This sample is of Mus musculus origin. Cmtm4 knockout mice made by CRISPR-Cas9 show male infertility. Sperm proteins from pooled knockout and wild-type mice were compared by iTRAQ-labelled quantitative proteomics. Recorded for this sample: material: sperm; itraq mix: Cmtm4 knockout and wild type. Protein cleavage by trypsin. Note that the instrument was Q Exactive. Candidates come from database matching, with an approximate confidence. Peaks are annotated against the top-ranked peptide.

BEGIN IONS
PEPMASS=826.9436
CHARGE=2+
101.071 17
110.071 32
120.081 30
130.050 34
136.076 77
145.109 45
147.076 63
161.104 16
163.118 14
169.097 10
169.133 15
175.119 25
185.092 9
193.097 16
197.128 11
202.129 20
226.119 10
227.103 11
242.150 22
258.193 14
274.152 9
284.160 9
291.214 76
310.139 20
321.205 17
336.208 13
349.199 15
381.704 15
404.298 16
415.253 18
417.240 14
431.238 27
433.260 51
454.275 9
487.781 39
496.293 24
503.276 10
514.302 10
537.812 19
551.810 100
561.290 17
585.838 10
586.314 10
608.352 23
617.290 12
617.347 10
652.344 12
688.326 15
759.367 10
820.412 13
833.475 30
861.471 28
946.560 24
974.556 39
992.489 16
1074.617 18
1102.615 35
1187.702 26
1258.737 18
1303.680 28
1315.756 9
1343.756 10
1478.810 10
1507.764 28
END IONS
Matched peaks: {"101.071": "imm Q", "130.050": "y1-NH3+", "136.076": "imm Y", "145.109": "intact tag", "147.076": "y1+", "242.150": "int(LAG)", "284.160": "int(PSV)", "310.139": "y2+", "415.253": "b2+", "431.238": "b6++", "487.781": "b7++", "551.810": "b8++", "561.290": "b3-NH3+", "608.352": "b9++", "833.475": "a6+", "861.471": "b6+", "946.560": "a7+", "974.556": "b7+", "1074.617": "a8+", "1102.615": "b8+", "1315.756": "a11+", "1343.756": "b11+"}
First choice: [iTRAQ4plex]-NRYPSVLQLAGYQ (confident)
Elemental formula: C72[13C]3H117N20[15N]O21
Theoretical neutral mass: 1651.8804 Da
Error: -4.7 ppm
Share of listed intensity explained: 49%
Bonds covered: 7 of 12
Protein's organism: Mus musculus
Residues whose order the peaks leave open: N1-R2, Y3-V6, A10-G11